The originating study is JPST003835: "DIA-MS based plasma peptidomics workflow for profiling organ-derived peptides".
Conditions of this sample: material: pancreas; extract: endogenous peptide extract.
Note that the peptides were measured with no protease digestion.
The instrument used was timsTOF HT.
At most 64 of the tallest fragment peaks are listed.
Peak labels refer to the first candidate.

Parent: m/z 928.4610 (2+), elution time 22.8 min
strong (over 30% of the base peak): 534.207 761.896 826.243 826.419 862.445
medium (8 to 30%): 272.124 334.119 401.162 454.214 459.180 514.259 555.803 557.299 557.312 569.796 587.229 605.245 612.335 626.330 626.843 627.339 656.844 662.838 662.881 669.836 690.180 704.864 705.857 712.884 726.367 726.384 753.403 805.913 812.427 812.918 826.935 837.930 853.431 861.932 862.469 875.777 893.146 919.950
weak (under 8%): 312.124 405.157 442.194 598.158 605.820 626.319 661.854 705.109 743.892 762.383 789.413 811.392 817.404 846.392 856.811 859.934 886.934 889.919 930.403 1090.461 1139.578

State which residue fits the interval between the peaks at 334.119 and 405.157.
The residue mass of alanine (A) is 71.037, which matches the gap of 71.038.

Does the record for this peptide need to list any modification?
Negative.

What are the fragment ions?
334.119 = y3 +EAD; 405.157 = y4 +A; 534.207 = y5 +E; 605.245 = y6 +A; 846.392 = y8 +QI; 557.299 = b5; 569.796 = b10^2+; 626.330 = b11^2+ +I; 661.854 = b12^2+ +A; 726.384 = b13^2+ +E; 761.896 = b14^2+ +A; 826.419 = b15^2+ +E; 861.932 = b16^2+ +A; 587.229 = y6-18; 817.404 = b15-18^2+; 853.431 = b16-17^2+; 919.950 = parent-17^2+; 272.124 = AEA internal

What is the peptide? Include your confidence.
1. LSAERPLNEQIAEAEAD - 0.99

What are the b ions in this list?
b5, b10, b11, b12, b13, b14, b15 and b16.

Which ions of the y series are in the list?
y3, y4, y5, y6 and y8.

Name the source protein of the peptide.
Secretogranin-3 (Scg3, P47867), residues 39 to 55.

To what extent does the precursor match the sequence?
That is an error of +6.2 ppm, since the calculated m/z is 928.4552.